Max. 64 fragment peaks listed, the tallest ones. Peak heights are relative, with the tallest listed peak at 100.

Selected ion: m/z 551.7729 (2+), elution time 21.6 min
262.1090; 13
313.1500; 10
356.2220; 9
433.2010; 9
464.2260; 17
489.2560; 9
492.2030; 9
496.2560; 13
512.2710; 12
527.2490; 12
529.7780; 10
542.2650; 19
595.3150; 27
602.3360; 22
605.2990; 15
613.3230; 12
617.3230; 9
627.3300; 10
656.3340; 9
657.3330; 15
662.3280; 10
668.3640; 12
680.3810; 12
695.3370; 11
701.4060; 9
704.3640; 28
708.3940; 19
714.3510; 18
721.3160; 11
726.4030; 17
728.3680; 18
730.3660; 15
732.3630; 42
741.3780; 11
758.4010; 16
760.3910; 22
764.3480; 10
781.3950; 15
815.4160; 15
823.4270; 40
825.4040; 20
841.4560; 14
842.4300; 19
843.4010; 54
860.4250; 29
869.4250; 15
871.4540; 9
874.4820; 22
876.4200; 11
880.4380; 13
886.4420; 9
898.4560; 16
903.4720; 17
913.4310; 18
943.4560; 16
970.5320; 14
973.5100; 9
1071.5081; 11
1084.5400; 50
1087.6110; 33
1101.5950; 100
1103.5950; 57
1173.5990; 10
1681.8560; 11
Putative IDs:
  EIQKNIDGW (secure)
Mods: none; Monoisotopic mass: 1101.5455 Da; Backbone bonds with an ion: 7 of 8; Observed mass: 1101.531 Da; Order not shown by the fragments: K4-N5
Ions assigned:
843.4010,y7-17
732.3630,y6
823.4270,b7-18
860.4250,y7
595.3150,b5-18
708.3940,b6-18
842.4300,y7-18
714.3510,y6-18
726.4030,b6
898.4560,b8
841.4560,b7
880.4380,b8-18
262.1090,y2
613.3230,b5
356.2220,internal KNI
973.5100,y8

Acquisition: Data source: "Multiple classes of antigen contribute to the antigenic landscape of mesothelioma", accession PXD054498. The biological material was derived from Homo sapiens. The study maps the HLA class I immunopeptidome of mesothelioma to find candidate vaccine antigens such as cancer-testis antigens, endogenous retrovirus peptides and modified peptides. This deposit holds four pleural effusion cell samples, one per patient with epithelioid mesothelioma, each analysed once; there is no control group. Sample conditions: material: pleural effusion cells; clinical group: epithelioid malignant pleural mesothelioma; extract: HLA class I peptides (W6/32 immunoprecipitation). Peptides analyzed as is, no protease digest. The spectra were recorded on Bruker Daltonics timsTOF series.